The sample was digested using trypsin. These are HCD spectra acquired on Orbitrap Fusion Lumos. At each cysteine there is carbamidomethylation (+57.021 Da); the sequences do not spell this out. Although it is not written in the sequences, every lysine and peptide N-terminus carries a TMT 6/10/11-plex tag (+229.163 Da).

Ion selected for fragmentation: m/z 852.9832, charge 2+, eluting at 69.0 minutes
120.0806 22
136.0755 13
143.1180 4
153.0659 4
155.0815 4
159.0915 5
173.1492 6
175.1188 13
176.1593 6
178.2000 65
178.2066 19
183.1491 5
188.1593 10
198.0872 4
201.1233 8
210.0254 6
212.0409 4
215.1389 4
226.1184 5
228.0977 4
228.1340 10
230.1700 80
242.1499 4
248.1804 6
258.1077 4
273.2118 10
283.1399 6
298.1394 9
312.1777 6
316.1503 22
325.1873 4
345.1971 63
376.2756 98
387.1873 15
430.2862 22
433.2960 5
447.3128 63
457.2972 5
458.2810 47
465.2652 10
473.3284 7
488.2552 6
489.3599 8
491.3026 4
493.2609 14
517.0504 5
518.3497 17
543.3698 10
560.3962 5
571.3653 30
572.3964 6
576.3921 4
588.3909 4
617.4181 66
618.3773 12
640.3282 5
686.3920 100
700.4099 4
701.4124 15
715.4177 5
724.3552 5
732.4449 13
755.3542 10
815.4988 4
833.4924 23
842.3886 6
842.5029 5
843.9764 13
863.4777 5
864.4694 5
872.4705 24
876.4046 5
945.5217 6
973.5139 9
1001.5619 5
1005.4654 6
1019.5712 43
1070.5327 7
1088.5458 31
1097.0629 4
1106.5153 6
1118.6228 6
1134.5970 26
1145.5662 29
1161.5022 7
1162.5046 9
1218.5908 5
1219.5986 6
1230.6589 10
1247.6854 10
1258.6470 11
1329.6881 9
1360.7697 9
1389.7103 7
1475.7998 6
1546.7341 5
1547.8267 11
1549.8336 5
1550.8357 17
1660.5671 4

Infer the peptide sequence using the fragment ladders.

Charge 2+ and m/z 852.9832 put the neutral mass of the precursor at 1703.952 Da.

Starting from water plus a proton (19.018), the y series reads from the C-terminus:
y1 376.2756: +357.2578 = K(+229.16)
y2 447.3128: +71.0372 = A
y3 560.3962: +113.0834 = L/I
y4 617.4181: +57.0219 = G
y5 732.4449: +115.0268 = D
y6 833.4924: +101.0475 = T
y7 1019.5712: +186.0788 = W
y8 1134.5970: +115.0258 = D
y9 1247.6854: +113.0884 = L/I
y10 1360.7697: +113.0843 = L/I
What remains between the final y ion and the whole peptide (MH+)? 344.19 = D with the terminal +229.16

b-ion series, N-terminus onward, starting at 1.007 (a proton):
b1 345.1971: +344.1898 = D with the terminal +229.16
b2 458.2810: +113.0839 = L/I
b3 571.3653: +113.0843 = L/I
b4 686.3920: +115.0267 = D
b5 872.4705: +186.0785 = W
b6 973.5139: +101.0434 = T
b7 1088.5458: +115.0319 = D
b8 1145.5662: +57.0204 = G
b9 1258.6470: +113.0808 = L/I
b10 1329.6881: +71.0411 = A
Subtract the last b ion from the whole peptide (MH+, less water): 357.26 = K(+229.16)

It matches DLIDWTDGIAK, which is 1703.950 Da by calculation. The ladders do not distinguish L from I.

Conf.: very high, 99%
Ion assignments: 159.0915 = Imm-W, 230.1700 = tag ion, 242.1499 = internal-GIA, 345.1971 = b1, 376.2756 = y1, 387.1873 = internal-TDGI, 430.2862 = a2, 447.3128 = y2, 458.2810 = b2, 543.3698 = a3, 560.3962 = y3, 571.3653 = b3, 617.4181 = y4, 686.3920 = b4, 715.4177 = y5-NH3, 732.4449 = y5, 833.4924 = y6, 843.9764 = p-H2O²⁺, 872.4705 = b5, 945.5217 = a6, 973.5139 = b6, 1001.5619 = y7-H2O, 1019.5712 = y7, 1070.5327 = b7-H2O, 1088.5458 = b7, 1134.5970 = y8, 1145.5662 = b8, 1230.6589 = y9-NH3, 1247.6854 = y9, 1258.6470 = b9, 1329.6881 = b10, 1360.7697 = y10